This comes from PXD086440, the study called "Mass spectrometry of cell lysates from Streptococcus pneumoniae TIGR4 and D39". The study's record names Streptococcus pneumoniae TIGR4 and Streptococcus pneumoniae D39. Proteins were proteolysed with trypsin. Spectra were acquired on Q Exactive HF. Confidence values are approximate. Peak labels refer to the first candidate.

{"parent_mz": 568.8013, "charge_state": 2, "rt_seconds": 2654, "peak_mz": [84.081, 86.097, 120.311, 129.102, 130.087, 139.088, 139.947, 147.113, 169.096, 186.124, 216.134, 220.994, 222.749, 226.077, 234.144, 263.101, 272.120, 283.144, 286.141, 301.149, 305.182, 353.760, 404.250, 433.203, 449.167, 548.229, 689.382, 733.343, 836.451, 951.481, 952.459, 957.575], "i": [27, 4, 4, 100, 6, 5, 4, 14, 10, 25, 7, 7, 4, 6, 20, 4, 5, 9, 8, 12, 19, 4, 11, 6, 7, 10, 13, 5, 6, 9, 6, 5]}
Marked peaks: 147.113 y1 +K; 234.144 y2 +S; 305.182 y3 +A; 404.250 y4 +V; 689.382 y7 +GEV; 836.451 y8 +F; 951.481 y9 +D; 186.124 b2 +GK; 301.149 b3 +D; 733.343 b7; 129.102 y1-H2O; 130.087 y1-NH3; 216.134 y2-H2O; 169.096 b2-NH3; 283.144 b3-H2O; 263.101 internal DF; 286.141 internal GEV; 449.167 internal DFGE; 84.081 K-NH3 immonium
Top candidate: GKDFGEVVASK (near certain, 99%)
PTMs: none | Molecular formula: C50H81N13O17 | Calculated monoisotopic mass: 1135.5873 Da | Backbone bonds with an ion: 7 of 10 | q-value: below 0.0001 | Protein match: Oligopeptide-binding protein AliB (aliB, P0A4G0) | Position in protein: 377-387 | Precursor neutral mass: 1135.588 Da | Order not fixed by the main ion series: G1-K2, G5-V7